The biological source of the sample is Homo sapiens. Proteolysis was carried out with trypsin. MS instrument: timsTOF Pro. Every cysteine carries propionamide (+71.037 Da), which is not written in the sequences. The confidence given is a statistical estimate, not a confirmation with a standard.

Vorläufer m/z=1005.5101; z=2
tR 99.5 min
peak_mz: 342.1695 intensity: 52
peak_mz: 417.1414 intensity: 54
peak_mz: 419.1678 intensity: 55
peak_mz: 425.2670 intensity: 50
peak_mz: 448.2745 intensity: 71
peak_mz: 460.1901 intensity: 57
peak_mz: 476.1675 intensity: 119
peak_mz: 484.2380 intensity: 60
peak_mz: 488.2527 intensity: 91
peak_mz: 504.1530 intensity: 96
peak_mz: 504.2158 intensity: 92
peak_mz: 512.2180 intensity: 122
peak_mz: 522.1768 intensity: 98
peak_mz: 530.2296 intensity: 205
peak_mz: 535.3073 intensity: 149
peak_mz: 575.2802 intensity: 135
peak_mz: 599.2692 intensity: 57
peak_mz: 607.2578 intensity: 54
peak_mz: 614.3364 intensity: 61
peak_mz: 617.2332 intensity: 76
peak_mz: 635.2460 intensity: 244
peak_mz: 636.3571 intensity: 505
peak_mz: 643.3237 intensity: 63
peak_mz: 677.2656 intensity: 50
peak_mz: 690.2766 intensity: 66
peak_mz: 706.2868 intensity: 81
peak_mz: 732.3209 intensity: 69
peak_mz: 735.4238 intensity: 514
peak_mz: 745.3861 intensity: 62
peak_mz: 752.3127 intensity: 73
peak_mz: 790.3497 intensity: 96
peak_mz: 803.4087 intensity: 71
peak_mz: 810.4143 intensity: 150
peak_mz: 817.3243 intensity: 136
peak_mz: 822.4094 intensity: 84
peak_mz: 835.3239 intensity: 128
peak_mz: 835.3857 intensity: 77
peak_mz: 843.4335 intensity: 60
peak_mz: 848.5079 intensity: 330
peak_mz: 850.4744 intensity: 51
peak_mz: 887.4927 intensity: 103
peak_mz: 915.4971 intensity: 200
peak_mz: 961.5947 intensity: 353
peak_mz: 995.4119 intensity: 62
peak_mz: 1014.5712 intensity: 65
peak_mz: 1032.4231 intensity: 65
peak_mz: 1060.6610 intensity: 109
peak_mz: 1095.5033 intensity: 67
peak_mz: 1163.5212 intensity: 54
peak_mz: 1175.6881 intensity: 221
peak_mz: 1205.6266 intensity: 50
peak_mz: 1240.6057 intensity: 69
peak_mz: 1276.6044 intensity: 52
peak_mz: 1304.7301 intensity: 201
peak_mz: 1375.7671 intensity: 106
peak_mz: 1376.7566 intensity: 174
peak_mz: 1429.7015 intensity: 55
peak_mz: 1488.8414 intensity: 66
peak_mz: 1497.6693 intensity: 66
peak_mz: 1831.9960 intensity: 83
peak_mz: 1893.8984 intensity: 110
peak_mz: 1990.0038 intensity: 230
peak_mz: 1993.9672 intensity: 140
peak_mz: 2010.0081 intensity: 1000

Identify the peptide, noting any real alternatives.
EMSCIAEDVIIVTSSLTK
Conf.: 99%
Close rivals: none in contention

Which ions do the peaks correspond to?
448.2745 -> y4, 504.1530 -> b4-H2O, 522.1768 -> b4, 535.3073 -> y5, 607.2578 -> a5, 617.2332 -> b5-H2O, 635.2460 -> b5, 636.3571 -> y6, 706.2868 -> b6, 735.4238 -> y7, 817.3243 -> b7-H2O, 835.3239 -> b7, 848.5079 -> y8, 961.5947 -> y9, 1060.6610 -> y10, 1175.6881 -> y11, 1304.7301 -> y12, 1375.7671 -> y13, 1488.8414 -> y14, 2010.0081 -> prec

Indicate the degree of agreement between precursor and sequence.
m/z calculated: 1005.5103. Resulting error: -0.2 ppm.